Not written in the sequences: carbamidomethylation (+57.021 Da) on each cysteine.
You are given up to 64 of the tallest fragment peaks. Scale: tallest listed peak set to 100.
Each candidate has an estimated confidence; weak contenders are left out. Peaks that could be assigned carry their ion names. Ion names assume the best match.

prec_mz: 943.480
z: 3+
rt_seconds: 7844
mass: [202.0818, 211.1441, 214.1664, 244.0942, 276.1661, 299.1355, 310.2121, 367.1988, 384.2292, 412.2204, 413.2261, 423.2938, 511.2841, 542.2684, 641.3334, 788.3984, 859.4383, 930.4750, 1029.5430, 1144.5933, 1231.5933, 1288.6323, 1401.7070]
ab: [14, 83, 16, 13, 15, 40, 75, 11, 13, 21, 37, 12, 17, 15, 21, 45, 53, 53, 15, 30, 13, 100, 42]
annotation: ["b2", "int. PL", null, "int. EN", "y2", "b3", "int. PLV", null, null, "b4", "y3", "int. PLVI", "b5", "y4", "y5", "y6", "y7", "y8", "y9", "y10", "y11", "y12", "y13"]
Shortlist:
- NSPLVIGLGEGENFLGSDVAAFVEHTR (99%)
Elemental formula: C125H194N34O41; Calculated monoisotopic mass: 2827.4141 Da; Share of listed intensity explained: 95%; Bond coverage: 16 of 26; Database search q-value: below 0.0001; Precursor neutral mass: 2827.418 Da

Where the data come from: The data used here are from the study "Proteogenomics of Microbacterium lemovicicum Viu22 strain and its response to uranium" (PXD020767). In terms of species, the sample is from Microbacterium sp. LEw-1055. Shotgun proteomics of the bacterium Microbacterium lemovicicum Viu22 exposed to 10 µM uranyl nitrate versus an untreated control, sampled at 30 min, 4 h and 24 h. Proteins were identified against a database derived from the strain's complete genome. Conditions of this sample: strain: Viu22. The sample was digested using trypsin. The measurements were made on Q Exactive HF.